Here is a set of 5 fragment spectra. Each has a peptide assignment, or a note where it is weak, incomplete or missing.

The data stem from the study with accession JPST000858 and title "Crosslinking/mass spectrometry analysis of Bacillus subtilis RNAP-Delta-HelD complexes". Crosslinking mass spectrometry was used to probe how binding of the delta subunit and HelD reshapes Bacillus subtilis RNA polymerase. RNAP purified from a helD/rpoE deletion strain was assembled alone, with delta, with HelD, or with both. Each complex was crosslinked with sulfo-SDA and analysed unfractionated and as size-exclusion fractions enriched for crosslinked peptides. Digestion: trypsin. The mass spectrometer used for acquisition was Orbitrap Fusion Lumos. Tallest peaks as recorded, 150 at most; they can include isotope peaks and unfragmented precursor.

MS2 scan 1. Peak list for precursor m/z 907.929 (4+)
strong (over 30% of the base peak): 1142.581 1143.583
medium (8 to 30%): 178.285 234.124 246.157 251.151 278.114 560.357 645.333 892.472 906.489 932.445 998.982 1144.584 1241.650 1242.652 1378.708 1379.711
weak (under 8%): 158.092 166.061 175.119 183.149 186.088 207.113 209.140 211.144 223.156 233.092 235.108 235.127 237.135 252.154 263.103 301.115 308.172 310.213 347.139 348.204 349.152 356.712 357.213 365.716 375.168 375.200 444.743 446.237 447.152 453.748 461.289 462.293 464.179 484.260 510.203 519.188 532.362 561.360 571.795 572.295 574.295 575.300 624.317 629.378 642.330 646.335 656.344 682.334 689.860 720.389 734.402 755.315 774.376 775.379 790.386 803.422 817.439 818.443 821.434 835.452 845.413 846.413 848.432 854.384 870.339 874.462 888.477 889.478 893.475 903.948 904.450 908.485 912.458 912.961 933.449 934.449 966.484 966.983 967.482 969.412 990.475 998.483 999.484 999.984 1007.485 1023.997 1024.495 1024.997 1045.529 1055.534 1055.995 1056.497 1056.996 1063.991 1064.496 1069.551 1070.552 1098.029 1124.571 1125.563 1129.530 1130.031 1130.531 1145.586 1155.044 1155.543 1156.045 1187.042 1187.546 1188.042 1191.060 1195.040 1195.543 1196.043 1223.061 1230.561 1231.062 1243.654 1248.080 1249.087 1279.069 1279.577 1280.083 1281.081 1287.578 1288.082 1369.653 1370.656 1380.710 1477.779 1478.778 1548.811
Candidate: LHPLVC(cam)TAYNADFDGDQM(ox)AVHVPLSSEAQAEAR
Assignment confidence: 98%
Modifications: carbamidomethylation on C6 and oxidation on M18
Calculated mass: 3627.6722 Da
Peak annotations: y(1)-17 (158.092); y(1) (175.119); a(2) (223.156); y(2) (246.157); b(2) (251.151); b(2) M+1 (252.154); int. NAD (301.115); int. AVH (308.172); int. PLV (310.213); int. QM(ox)A (347.139); b(3) (348.204); int. AYN (349.152); y(3) (375.200); y(4) (446.237); b(4) (461.289); b(4) M+1 (462.293); int. YNAD (464.179); a(5) (532.362); b(5) (560.357); b(5) M+1 (561.360); y(5) (574.295); y(5) M+1 (575.300); int. PLVC(cam)TA (642.330); y(6) (645.333); y(6) M+1 (646.335); b(6) (720.389); y(7) (774.376); y(7) M+1 (775.379); b(7)-18 (803.422); b(7) (821.434); b(8)-18 (874.462); b(8) (892.472); b(8) M+1 (893.475); b(9) (1055.534); y(20)^2 (1063.991); y(20)^2 M+1 (1064.496); y(22)^2 (1195.040); y(22)^2 M+1 (1195.543); y(22)^2 M+2 (1196.043); y(23)^2 (1230.561); y(23)^2 M+1 (1231.062); y(24)-17^2 (1279.069); y(24)-17^2 M+1 (1279.577); y(24)-17^2 M+2 (1280.083); y(24)^2 (1287.578); y(24)^2 M+1 (1288.082)

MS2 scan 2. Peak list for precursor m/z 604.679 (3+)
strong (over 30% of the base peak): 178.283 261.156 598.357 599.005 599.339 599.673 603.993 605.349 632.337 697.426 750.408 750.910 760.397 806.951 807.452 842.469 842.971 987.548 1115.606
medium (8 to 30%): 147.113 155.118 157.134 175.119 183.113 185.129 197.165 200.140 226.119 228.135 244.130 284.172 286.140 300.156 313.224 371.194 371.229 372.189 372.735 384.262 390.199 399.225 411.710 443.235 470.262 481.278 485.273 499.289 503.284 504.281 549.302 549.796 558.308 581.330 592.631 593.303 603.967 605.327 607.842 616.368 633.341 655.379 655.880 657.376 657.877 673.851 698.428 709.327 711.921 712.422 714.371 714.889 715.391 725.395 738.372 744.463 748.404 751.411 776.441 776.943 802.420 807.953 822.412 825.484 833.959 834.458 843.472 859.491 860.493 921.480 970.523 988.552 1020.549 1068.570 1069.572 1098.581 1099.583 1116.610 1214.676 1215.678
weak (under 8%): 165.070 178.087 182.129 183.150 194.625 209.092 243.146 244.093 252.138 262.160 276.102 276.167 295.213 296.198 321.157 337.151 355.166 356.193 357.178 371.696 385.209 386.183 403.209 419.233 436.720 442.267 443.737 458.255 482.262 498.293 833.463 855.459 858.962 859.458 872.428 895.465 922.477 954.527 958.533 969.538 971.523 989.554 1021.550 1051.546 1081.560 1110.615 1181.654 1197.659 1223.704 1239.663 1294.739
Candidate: KALADVVQQDKLIENK
Assignment confidence: 99%
Modifications: none
Calculated mass: 1811.0153 Da
Peak annotations: y(1) (147.113); int. AL-28 (157.134); b(2)-18 (182.129); b(2)-17 (183.113); int. AL (185.129); b(2) (200.140); int. VQ (228.135); y(2)-18 (243.146); int. QD (244.093); y(2)-17 (244.130); y(2) (261.156); y(2) M+1 (262.160); int. ADV (286.140); b(3)-18 (295.213); b(3)-17 (296.198); int. LAD (300.156); b(3) (313.224); int. VQQ (356.193); int. IEN (357.178); int. ALAD (371.194); y(3)-18 (372.189); y(6)^2 (372.735); b(4) (384.262); int. ADVV (385.209); y(3) (390.199); int. LADV (399.225); int. LIEN (470.262); b(5)-18 (481.278); b(5)-17 (482.262); y(4)-18 (485.273); b(5) (499.289); y(4) (503.284); y(9)-18^2 (549.302); y(9)-17^2 (549.796); y(9)^2 (558.308); b(6)-17 (581.330); b(6) (598.357); parent-17^3 (599.005); parent-17^3 M+1 (599.339); parent-17^3 M+2 (599.673); y(10)^2 (607.842); y(5) (616.368); b(12)^2 (655.379); b(12)^2 M+1 (655.880); y(11)^2 (657.376); y(11)^2 M+1 (657.877); b(7) (697.426); b(7) M+1 (698.428); b(13)^2 (711.921); b(13)^2 M+1 (712.422); y(12)^2 (714.889); y(12)^2 M+1 (715.391); y(6) (744.463); y(13)^2 (750.408); y(13)^2 M+1 (750.910); y(13)^2 M+2 (751.411); b(14)^2 (776.441); b(14)^2 M+1 (776.943); y(14)^2 (806.951); y(14)^2 M+1 (807.452); y(14)^2 M+2 (807.953); b(8) (825.484); b(15)^2 (833.463); y(15)-17^2 (833.959); y(15)-17^2 M+1 (834.458); y(15)^2 (842.469); y(15)^2 M+1 (842.971); y(15)^2 M+2 (843.472); y(7) (859.491); y(7) M+1 (860.493); y(8)-18 (969.538); y(8)-17 (970.523); y(8)-17 M+1 (971.523); y(8) (987.548); y(8) M+1 (988.552); y(8) M+2 (989.554); b(10)-17 (1051.546); b(10) (1068.570); b(10) M+1 (1069.572); y(9)-17 (1098.581); y(9)-17 M+1 (1099.583); y(9) (1115.606); y(9) M+1 (1116.610); y(10)-17 (1197.659); y(10) (1214.676); y(10) M+1 (1215.678)

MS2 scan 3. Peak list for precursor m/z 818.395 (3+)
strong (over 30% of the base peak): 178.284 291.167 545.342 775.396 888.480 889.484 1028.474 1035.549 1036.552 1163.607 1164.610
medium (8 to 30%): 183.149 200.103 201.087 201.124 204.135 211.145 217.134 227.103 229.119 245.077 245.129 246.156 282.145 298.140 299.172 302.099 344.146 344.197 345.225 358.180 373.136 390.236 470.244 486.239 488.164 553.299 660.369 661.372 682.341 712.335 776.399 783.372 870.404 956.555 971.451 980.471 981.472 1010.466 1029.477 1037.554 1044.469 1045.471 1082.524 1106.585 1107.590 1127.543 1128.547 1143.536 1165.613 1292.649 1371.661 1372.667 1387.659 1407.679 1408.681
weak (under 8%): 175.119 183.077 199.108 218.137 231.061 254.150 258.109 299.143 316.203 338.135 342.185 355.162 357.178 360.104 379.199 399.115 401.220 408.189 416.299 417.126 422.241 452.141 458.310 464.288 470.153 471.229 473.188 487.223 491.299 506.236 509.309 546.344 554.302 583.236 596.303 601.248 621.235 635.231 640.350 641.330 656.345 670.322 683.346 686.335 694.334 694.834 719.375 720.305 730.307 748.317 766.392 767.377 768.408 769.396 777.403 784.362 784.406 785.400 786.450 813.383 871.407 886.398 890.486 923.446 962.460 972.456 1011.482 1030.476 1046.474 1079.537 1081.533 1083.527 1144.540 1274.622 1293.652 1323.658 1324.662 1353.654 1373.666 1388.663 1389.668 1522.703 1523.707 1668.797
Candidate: no reliable match

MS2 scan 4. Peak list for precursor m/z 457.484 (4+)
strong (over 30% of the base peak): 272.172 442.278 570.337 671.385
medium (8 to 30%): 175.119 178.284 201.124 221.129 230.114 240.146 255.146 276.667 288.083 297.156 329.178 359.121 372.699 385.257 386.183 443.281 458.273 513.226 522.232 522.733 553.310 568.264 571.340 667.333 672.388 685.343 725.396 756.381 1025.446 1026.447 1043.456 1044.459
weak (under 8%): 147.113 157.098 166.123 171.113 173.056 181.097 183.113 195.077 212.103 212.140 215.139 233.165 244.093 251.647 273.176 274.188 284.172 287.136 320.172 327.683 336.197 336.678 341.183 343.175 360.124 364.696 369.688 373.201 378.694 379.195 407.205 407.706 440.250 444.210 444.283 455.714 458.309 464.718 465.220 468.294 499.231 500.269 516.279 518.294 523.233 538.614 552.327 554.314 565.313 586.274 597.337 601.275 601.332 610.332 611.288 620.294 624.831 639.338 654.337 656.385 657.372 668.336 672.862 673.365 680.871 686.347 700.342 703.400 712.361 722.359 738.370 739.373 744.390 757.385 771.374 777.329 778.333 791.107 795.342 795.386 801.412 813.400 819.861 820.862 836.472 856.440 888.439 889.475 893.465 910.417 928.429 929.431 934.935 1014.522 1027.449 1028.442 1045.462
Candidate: TFHSGGVAGNDITQGLPR
Assignment confidence: 99%
Modifications: none
Calculated mass: 1825.9071 Da
Peak annotations: int. GV (157.098); int. VA (171.113); y(1) (175.119); int. TQ-18 (212.103); int. IT (215.139); a(2) (221.129); int. TQ (230.114); y(2)-17 (255.146); y(2) (272.172); y(2) M+1 (273.176); int. TQG (287.136); y(6)-17^2 (327.683); y(6)^2 (336.197); y(3) (385.257); b(3) (386.183); y(4) (442.278); y(4) M+1 (443.281); int. NDIT (444.210); y(4) M+2 (444.283); b(10)-18^2 (455.714); b(10)^2 (464.718); b(10)^2 M+1 (465.220); b(11)-18^2 (513.226); b(11)^2 (522.232); b(11)^2 M+1 (522.733); b(11)^2 M+2 (523.233); y(5)-17 (553.310); y(5)-17 M+1 (554.314); y(5) (570.337); y(5) M+1 (571.340); b(13)-18^2 (620.294); y(6) (671.385); y(6) M+1 (672.388); b(10)-18 (910.417); b(10) (928.429); b(10) M+1 (929.431); b(11)-18 (1025.446); b(11)-18 M+1 (1026.447); b(11)-18 M+2 (1027.449); b(11) (1043.456); b(11) M+1 (1044.459); b(11) M+2 (1045.462)

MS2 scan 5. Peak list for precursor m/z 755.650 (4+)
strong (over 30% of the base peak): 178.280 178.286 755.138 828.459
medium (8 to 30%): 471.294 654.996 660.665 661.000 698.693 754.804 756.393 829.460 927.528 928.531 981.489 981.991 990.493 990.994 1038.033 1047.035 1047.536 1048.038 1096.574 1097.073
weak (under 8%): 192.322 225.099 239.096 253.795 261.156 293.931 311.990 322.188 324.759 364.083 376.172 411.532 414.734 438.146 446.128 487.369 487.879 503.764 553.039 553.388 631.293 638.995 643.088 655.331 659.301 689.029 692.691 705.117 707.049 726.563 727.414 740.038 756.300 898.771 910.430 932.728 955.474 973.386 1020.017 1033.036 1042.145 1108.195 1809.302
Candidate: LAHMVDDKLHARSTGPYSLVTQQPLGGK
Assignment confidence: 90%
Modifications: none
Calculated mass: 3018.5709 Da
Peak annotations: y(3) (261.156); b(3) (322.188); y(8)^2 (414.734); y(5) (471.294); b(18)^3 (660.665); b(18)^3 M+1 (661.000); y(7) (727.414); y(8) (828.459); y(8) M+1 (829.460); y(9) (927.528); y(9) M+1 (928.531); b(18)-18^2 (981.489); b(18)-18^2 M+1 (981.991); b(18)^2 (990.493); b(18)^2 M+1 (990.994); b(19)-18^2 (1038.033); b(19)^2 (1047.035); b(19)^2 M+1 (1047.536); b(19)^2 M+2 (1048.038); b(20)^2 (1096.574); b(20)^2 M+1 (1097.073)